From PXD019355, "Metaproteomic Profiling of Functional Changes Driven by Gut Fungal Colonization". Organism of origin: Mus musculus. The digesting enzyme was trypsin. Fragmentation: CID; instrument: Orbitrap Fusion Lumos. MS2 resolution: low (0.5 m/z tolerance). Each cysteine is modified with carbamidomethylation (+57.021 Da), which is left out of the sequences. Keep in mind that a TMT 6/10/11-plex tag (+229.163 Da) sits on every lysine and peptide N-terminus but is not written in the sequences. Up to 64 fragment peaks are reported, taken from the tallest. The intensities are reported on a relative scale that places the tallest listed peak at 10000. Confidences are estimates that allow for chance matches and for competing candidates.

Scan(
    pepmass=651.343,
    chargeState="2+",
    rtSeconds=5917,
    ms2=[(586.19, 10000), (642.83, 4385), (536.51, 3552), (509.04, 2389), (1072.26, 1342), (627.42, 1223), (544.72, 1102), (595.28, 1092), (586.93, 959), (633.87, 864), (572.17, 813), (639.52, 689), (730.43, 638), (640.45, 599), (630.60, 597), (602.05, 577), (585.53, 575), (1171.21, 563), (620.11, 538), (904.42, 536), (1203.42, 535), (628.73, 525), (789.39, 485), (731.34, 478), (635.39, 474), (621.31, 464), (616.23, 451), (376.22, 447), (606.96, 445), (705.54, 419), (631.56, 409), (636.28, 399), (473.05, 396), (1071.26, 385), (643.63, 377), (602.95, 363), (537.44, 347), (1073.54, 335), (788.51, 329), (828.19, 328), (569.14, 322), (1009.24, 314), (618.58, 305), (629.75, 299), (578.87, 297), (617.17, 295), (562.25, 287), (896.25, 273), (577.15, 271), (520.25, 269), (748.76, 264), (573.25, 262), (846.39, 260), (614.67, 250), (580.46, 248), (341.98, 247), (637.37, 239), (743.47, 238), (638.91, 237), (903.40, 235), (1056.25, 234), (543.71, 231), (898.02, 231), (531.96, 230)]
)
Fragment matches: {"572.17": "y5", "573.25": "y5+i", "642.83": "parent-H2O^2", "730.43": "b5", "788.51": "y7"}
Matches:
- LNGTDPEDVI | 0.25
Neutral mass: 1300.671 Da